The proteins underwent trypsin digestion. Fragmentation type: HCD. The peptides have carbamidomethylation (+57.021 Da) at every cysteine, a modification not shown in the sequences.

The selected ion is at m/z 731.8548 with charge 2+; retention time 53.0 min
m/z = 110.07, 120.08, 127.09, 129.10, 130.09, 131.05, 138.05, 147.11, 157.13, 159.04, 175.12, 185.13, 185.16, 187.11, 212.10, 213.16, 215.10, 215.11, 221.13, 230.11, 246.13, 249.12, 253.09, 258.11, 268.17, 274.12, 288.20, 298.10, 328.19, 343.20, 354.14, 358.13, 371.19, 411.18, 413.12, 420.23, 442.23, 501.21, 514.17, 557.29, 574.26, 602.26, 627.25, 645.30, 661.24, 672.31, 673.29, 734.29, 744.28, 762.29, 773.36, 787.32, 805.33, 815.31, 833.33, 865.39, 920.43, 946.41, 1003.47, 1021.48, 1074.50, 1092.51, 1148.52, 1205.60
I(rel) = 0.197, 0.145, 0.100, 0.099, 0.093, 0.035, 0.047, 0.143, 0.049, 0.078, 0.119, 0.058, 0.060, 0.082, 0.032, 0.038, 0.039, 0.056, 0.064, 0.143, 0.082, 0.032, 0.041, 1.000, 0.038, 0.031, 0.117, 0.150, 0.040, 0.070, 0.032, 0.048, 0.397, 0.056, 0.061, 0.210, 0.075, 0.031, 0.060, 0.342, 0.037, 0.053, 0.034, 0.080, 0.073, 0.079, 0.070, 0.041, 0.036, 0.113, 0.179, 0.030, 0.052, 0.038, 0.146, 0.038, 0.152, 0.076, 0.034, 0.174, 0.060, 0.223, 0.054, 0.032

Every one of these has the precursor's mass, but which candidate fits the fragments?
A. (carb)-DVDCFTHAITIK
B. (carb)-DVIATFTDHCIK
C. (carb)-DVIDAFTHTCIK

The answer is B.

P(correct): 0.99
What each peak is: 258.11 [b2], 371.19 [b3], 557.29 [y4], 1092.51 [y9], 420.23 [y3], 110.07 [Imm-H], 773.36 [y6], 1021.48 [y8], 920.43 [y7], 298.10 [int(HC)], 120.08 [Imm-F], 230.11 [a2], 147.11 [y1], 129.10 [y1-H2O], 130.09 [y1-NH3], 246.13 [int(CI-CO)], 672.31 [y5], 159.04 [b1], 442.23 [b4], 343.20 [a3], 221.13 [int(TF-CO)], 413.12 [int(DHC)], 514.17 [int(TDHC)], 1074.50 [y9-H2O], 185.16 [int(VI-CO)], 185.13 [int(IA)], 411.18 [int(HCI)], 602.26 [b10 2+], 157.13 [int(IA-CO)], 253.09 [int(DH)], 213.16 [int(VI)], 131.05 [a1], 1003.47 [y8-H2O], 1205.60 [y10], 249.12 [int(TF)], 354.14 [int(TDH)], 501.21 [int(FTDH)], 274.12 [int(CI)]